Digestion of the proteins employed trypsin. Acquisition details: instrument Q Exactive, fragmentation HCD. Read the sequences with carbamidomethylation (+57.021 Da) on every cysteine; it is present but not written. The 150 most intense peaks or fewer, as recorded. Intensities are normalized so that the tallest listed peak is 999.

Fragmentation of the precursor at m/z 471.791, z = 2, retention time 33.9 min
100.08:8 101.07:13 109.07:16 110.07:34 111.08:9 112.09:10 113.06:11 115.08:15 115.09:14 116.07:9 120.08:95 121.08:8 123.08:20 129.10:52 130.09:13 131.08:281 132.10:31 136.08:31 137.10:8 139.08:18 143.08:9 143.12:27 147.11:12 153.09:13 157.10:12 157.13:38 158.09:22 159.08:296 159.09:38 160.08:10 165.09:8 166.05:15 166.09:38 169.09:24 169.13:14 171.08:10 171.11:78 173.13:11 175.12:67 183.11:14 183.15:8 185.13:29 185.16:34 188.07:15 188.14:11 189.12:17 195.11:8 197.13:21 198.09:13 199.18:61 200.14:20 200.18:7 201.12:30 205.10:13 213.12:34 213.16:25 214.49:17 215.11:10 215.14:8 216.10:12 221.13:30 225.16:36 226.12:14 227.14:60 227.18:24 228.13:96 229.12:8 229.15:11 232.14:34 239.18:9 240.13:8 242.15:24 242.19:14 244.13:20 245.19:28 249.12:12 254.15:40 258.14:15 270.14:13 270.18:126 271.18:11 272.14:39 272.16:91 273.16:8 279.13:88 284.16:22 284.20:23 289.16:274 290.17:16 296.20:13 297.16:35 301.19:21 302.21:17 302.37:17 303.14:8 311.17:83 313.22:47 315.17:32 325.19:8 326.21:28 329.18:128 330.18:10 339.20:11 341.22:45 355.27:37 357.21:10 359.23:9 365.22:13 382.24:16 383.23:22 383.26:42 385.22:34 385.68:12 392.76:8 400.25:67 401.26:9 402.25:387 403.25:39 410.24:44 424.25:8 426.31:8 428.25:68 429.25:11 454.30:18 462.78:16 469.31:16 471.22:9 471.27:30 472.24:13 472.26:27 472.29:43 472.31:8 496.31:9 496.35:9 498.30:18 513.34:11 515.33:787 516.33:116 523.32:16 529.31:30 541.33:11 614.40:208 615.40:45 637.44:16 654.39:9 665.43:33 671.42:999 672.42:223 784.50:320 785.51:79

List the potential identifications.
SALGVILGGR (0.99)

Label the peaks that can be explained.
112.09 immonium R-NH3, 129.10 GV-CO internal, 131.08 a2, 143.12 LG-CO internal, 157.10 GV internal, 157.13 AL-CO internal, 158.09 y1-NH3, 159.08 b2, 160.08 b2 isotope, 171.11 LG internal, 175.12 y1, 185.13 AL internal, 185.16 VI-CO internal, 199.18 IL-CO internal, 200.18 IL-CO internal isotope, 213.16 VI internal, 215.11 y2-NH3, 227.18 IL internal, 228.13 LGG internal, 232.14 y2, 242.15 ALG internal, 254.15 b3-H2O, 270.18 LGV internal, 271.18 LGV internal isotope, 272.14 y3-NH3, 272.16 b3, 273.16 b3 isotope, 284.20 ILG internal, 289.16 y3, 290.17 y3 isotope, 301.19 a4, 311.17 b4-H2O, 329.18 b4, 330.18 b4 isotope, 341.22 ALGV internal, 383.26 LGVI internal, 385.22 y4-NH3, 392.76 y8 2+, 400.25 a5, 401.26 a5 isotope, 402.25 y4, 403.25 y4 isotope, 410.24 b5-H2O, 428.25 b5, 429.25 b5 isotope, 462.78 precursor-H2O 2+, 498.30 y5-NH3, 513.34 a6, 515.33 y5, 516.33 y5 isotope, 523.32 b6-H2O, 541.33 b6, 614.40 y6, 615.40 y6 isotope, 654.39 y7-NH3, 671.42 y7, 672.42 y7 isotope, 784.50 y8, 785.51 y8 isotope

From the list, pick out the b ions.
b2, b3, b4, b5 and b6.